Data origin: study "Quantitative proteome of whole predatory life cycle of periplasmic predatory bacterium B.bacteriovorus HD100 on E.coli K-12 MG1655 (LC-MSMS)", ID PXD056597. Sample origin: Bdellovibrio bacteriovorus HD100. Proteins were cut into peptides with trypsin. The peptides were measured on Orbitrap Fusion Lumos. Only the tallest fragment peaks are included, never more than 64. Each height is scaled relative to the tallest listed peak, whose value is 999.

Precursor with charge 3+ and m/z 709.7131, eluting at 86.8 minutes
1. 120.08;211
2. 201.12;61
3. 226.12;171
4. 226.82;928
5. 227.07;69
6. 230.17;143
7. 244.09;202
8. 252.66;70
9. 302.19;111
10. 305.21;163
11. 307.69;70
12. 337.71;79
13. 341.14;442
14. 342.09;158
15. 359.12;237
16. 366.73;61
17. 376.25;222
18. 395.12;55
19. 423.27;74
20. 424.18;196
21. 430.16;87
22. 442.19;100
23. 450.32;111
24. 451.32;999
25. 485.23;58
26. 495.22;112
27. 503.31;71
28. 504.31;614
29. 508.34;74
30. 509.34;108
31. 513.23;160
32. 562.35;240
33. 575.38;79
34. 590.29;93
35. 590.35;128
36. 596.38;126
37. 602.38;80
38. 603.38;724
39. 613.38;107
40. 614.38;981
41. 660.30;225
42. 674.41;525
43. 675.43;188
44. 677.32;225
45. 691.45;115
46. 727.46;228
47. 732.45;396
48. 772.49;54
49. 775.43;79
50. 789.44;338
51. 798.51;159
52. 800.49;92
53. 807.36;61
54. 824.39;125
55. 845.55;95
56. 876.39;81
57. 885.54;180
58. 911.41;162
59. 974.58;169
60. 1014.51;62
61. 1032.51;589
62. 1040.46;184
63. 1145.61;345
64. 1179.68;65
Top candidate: [TMTpro]-SGIIGLELESFSSAEAGR (prob. 0.99)
PTMs: a TMTpro tag on the N-terminus
Elemental formula: C86[13C]7H152N22[15N]2O32
Theoretical neutral mass: 2126.1180 Da
Bonds covered: 10 of 17
From protein: Phosphohistidine phosphatase (sixA, Q6MP54)
Position in protein: 137-154
Observed mass: 2126.117 Da
Interpreted peaks:
1. 120.08;211 <imm F>
2. 201.12;61 <?>
3. 226.12;171 <?>
4. 226.82;928 <?>
5. 227.07;69 <?>
6. 230.17;143 <?>
7. 244.09;202 <?>
8. 252.66;70 <?>
9. 302.19;111 <?>
10. 305.21;163 <tag ion>
11. 307.69;70 <?>
12. 337.71;79 <?>
13. 341.14;442 <?>
14. 342.09;158 <?>
15. 359.12;237 <?>
16. 366.73;61 <?>
17. 376.25;222 <?>
18. 395.12;55 <?>
19. 423.27;74 <?>
20. 424.18;196 <?>
21. 430.16;87 <?>
22. 442.19;100 <?>
23. 450.32;111 <?>
24. 451.32;999 <?>
25. 485.23;58 <?>
26. 495.22;112 <?>
27. 503.31;71 <?>
28. 504.31;614 <?>
29. 508.34;74 <?>
30. 509.34;108 <?>
31. 513.23;160 <?>
32. 562.35;240 <b3>
33. 575.38;79 <?>
34. 590.29;93 <y6>
35. 590.35;128 <?>
36. 596.38;126 <?>
37. 602.38;80 <?>
38. 603.38;724 <?>
39. 613.38;107 <?>
40. 614.38;981 <?>
41. 660.30;225 <y7-NH3>
42. 674.41;525 <?>
43. 675.43;188 <b4>
44. 677.32;225 <y7>
45. 691.45;115 <?>
46. 727.46;228 <?>
47. 732.45;396 <b5>
48. 772.49;54 <?>
49. 775.43;79 <?>
50. 789.44;338 <?>
51. 798.51;159 <?>
52. 800.49;92 <?>
53. 807.36;61 <y8-NH3>
54. 824.39;125 <y8>
55. 845.55;95 <b6>
56. 876.39;81 <?>
57. 885.54;180 <?>
58. 911.41;162 <y9>
59. 974.58;169 <b7>
60. 1014.51;62 <?>
61. 1032.51;589 <?>
62. 1040.46;184 <y10>
63. 1145.61;345 <?>
64. 1179.68;65 <?>